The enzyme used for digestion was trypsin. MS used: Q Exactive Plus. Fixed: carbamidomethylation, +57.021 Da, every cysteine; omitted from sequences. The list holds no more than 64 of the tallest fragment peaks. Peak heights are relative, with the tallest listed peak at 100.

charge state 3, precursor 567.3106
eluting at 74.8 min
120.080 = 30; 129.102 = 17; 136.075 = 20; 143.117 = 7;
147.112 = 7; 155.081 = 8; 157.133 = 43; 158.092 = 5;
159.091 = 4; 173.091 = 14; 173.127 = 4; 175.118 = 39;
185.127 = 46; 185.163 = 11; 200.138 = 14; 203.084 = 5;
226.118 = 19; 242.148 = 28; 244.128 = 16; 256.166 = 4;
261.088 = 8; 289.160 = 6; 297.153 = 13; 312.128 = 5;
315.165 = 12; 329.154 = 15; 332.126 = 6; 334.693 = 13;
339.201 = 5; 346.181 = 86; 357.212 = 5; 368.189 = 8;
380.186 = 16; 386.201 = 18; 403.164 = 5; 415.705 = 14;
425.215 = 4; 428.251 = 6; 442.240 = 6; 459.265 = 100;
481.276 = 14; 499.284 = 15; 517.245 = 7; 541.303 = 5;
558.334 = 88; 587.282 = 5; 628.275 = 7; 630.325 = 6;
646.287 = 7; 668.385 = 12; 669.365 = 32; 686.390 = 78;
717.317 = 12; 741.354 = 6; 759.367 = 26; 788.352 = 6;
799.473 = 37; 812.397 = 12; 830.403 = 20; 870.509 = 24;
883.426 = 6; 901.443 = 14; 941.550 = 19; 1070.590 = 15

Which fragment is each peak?
y4 at 459.265; y5 at 558.334; y3 at 346.181; y6 at 686.390; b2 at 185.127; a2 at 157.133; y1 at 175.118; y7 at 799.473; y6-NH3 at 669.365; internal LQ at 242.148; b8 at 759.367; y8 at 870.509; b9 at 830.403; internal AAT-H2O at 226.118; y9 at 941.550; internal AAT at 244.128; b6 at 499.284; y3-NH3 at 329.154; y10 at 1070.590; b10 at 901.443; internal AT at 173.091; b6-H2O at 481.276; b9-H2O at 812.397; internal AATA at 315.165; internal ME at 261.088; internal AT-H2O at 155.081; y2 at 289.160; internal AME at 332.126; y4-NH3 at 442.240; b7 at 630.325; b5 at 428.251; b8-H2O at 741.354; b10-H2O at 883.426; b4 at 357.212; internal AAME at 403.164; b4-H2O at 339.201; y5-NH3 at 541.303; y1-NH3 at 158.092; internal AM at 203.084; b3 at 256.166

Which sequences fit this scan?
IAATAAMEAALQVIGNR
Reliability: 99%

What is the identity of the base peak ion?
What appears at m/z 459.265 is y4, namely the last 4 residues (IGNR), charge 1+.

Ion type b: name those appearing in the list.
b2, b3, b4, b5, b6, b7, b8, b9 and b10.